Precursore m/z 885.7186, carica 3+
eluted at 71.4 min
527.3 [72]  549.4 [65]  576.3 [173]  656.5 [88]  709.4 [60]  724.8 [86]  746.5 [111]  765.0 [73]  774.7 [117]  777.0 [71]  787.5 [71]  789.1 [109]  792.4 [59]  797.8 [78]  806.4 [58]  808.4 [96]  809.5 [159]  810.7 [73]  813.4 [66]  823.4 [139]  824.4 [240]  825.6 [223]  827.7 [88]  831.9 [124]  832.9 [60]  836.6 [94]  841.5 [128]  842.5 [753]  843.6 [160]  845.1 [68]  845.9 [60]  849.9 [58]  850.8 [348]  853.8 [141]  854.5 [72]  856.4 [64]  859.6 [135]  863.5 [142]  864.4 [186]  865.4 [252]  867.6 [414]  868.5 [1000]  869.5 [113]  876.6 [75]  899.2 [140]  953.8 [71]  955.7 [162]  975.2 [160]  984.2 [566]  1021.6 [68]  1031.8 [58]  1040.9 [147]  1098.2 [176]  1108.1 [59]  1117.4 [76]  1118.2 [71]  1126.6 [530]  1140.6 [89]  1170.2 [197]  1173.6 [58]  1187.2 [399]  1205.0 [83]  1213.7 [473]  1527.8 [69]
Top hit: [Carbamyl]-SVSSGDLGIDTDEDQKQSEEEESK
Confidence in the match: very low
Precursor neutral mass: 2654.134 Da
What each peak is: b6 = 576.3; y17^3 = 656.5; b8 = 746.5; y22^3 = 809.5; y14^2 or b9-H2O = 841.5; y23^3 = 842.5; b9 = 859.6; y15^2 = 899.2; b18^2 = 953.8; y16^2 = 955.7; y17^2 = 984.2; y18^2 = 1040.9; y19^2 = 1098.2; y20^2 = 1126.6; y21^2 = 1170.2; y22^2 = 1213.7

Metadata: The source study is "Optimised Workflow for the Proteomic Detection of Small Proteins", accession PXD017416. The specimen is from Bacillus subtilis subsp. subtilis str. 168. Protein cleavage by trypsin. Method used for fragmentation: CID. MS2 resolution: low (0.5 m/z tolerance).